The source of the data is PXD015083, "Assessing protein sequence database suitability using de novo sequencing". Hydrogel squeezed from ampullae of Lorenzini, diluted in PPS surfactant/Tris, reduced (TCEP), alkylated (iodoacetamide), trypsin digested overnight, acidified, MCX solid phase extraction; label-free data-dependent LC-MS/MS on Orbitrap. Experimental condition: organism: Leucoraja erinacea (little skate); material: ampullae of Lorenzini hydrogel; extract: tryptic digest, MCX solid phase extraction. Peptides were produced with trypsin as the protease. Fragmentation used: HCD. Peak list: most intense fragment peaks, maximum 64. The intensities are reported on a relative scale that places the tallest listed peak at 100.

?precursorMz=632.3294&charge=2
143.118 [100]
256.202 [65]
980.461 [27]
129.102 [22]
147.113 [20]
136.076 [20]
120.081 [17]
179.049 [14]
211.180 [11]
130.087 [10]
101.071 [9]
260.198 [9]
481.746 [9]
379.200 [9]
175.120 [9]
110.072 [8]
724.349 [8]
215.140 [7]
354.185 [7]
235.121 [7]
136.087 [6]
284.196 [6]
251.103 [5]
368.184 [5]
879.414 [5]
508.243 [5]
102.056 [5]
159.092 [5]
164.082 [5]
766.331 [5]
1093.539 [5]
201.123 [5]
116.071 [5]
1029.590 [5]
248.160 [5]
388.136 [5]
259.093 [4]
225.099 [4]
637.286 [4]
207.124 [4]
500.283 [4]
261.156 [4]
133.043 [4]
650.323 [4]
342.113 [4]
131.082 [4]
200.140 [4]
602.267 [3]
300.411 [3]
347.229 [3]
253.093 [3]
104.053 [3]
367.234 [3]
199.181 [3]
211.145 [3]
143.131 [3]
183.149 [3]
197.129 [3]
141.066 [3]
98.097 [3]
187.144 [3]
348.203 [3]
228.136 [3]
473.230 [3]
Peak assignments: {"147.11": "y1+", "248.16": "y2+", "379.20": "y3+", "508.24": "y4+", "637.29": "y5+", "766.33": "y6+", "879.41": "y7+", "980.46": "y8+", "1093.54": "y9+", "284.20": "b2+", "129.10": "y1-H2O+", "130.09": "y1-NH3+", "367.23": "b3-H2O+", "143.12": "a1+", "256.20": "a2+", "187.14": "internal-IT-CO", "197.13": "internal-IT-H2O", "215.14": "internal-IT", "259.09": "internal-EE", "388.14": "internal-EEE", "102.06": "immonium E", "104.05": "immonium M"}
Interpretation: (+57.02)-LITLEEEMTK
Match probability: 0.85
Could also be: none found
Elemental formula: C54H94N12O20S
Share of listed intensity explained: 57%
Backbone bonds with an ion: 9 of 9
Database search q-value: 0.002
Residues the ladder does not order: none